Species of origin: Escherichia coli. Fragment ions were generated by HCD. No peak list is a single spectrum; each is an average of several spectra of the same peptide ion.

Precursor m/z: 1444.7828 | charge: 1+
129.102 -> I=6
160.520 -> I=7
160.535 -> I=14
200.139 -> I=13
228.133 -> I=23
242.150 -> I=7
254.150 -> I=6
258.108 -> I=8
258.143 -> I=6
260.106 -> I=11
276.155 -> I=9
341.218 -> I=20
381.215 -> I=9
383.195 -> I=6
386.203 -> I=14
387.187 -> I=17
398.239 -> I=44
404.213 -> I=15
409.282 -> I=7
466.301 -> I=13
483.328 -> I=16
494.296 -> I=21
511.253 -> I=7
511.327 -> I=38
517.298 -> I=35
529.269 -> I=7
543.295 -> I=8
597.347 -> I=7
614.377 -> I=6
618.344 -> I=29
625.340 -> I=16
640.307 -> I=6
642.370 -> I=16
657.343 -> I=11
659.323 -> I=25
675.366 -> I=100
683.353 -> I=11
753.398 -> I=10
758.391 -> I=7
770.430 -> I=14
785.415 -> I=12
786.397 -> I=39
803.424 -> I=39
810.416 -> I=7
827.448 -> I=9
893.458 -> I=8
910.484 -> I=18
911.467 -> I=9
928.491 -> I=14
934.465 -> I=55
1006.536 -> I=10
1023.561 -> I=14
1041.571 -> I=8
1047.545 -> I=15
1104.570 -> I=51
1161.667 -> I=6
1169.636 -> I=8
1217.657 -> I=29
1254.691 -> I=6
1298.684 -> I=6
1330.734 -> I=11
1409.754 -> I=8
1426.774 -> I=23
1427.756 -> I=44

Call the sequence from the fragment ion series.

The 1+ precursor ion, m/z 1444.7828, has neutral mass 1443.776 Da.

y fragments, read from the C-terminus, starting with one water and one proton (19.018):
y2 276.155: +257.137 = tentatively E + K, or R + T, order unknown
y3 404.213: +128.058 = Q
y4 517.298: +113.085 = L/I
y5 618.344: +101.046 = T
y6 675.366: +57.022 = G
y7 803.424: +128.058 = Q
y8 934.465: +131.041 = M
y9 1047.545: +113.080 = L/I
y10 1104.570: +57.025 = G
y11 1217.657: +113.087 = L/I
y12 1330.734: +113.077 = L/I
How far from the last y ion to MH+? 114.05 = N

b ladder, starting at 1.007 for a proton, read from the N-terminus:
b2 228.133: +227.126 = tentatively A + R, or L/I + N, or Q + V, order unknown
b3 341.218: +113.085 = L/I
b4 398.239: +57.021 = G
b5 511.327: +113.088 = L/I
b6 642.370: +131.043 = M
b7 770.430: +128.060 = Q
b8 827.448: +57.018 = G
b9 928.491: +101.043 = T
b10 1041.571: +113.080 = L/I
b11 1169.636: +128.065 = Q
b12 1298.684: +129.048 = E
What is left from the last b ion to MH+ less water: 128.09 = K

Matched peptide: NLLGLMQGTLQEK. Calculated mass: 1443.776 Da. These steps cannot tell L from I.

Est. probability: 0.99
Peak identities: 129.102 = y_1-H2O; 200.139 = a_2; 228.133 = b_2; 242.150 = internal LQ; 258.108 = internal QE; 258.143 = y_2-H2O; 260.106 = internal MQ; 276.155 = y_2; 341.218 = b_3; 386.203 = y_3-H2O; 398.239 = b_4; 404.213 = y_3; 483.328 = a_5; 511.327 = b_5; 517.298 = y_4; 614.377 = a_6; 618.344 = y_5; 625.340 = b_6-NH3; 642.370 = b_6; 675.366 = y_6; 753.398 = b_7-NH3; 770.430 = b_7; 785.415 = y_7-H2O; 786.397 = y_7-NH3; 803.424 = y_7; 810.416 = b_8-NH3; 827.448 = b_8; 910.484 = b_9-H2O; 911.467 = b_9-NH3; 928.491 = b_9; 934.465 = y_8; 1023.561 = b_10-H2O; 1041.571 = b_10; 1047.545 = y_9; 1104.570 = y_10; 1169.636 = b_11; 1217.657 = y_11; 1298.684 = b_12; 1330.734 = y_12; 1426.774 = p-H2O; 1427.756 = p-NH3